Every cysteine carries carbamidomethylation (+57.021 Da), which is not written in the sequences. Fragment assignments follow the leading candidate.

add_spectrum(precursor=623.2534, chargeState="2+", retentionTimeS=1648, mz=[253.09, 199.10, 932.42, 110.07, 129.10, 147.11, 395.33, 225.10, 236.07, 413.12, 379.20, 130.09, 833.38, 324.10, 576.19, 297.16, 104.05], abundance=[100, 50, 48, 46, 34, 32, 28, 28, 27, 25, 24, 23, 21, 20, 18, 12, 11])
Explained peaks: 147.11 (y1), 379.20 (y3), 833.38 (y6), 253.09 (b2), 413.12 (b3), 576.19 (b4), 129.10 (y1-H2O), 130.09 (y1-NH3), 225.10 (a2), 324.10 (CY internal), 104.05 (immonium M), 110.07 (immonium H)
Hits:
#1 DHCYYQTMK (0.99)
Chemical formula: C53H76N14O17S2; Calculated monoisotopic mass: 1244.4954 Da; Precursor error: -2.6 ppm; Explained intensity: 70%; Order not shown by the fragments: D1-H2, Y5-Q6, T7-M8

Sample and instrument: The sample was prepared from Bos taurus. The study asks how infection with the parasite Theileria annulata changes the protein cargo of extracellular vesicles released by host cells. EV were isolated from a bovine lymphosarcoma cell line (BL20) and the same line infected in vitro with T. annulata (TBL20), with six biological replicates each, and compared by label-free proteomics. Cells incubated 12 h in RPMI with 20% EV-depleted FCS; EV isolated from supernatant by ultracentrifugation, trypsin-digested; nanoLC-MS/MS on Q Exactive HF with Ultimate 3000; label-free quantification in Progenesis QI, Mascot search. Sample conditions: strain: TBL20 (BL20 infected with Theileria annulata Hissar); material: extracellular vesicles from culture supernatant; treatment: Theileria annulata infection; time: 12 hours conditioning; medium: RPMI with 20% EV-depleted fetal calf serum; extract: ultracentrifugation EV pellet, tryptic digest. Enzymatic digestion was performed using trypsin.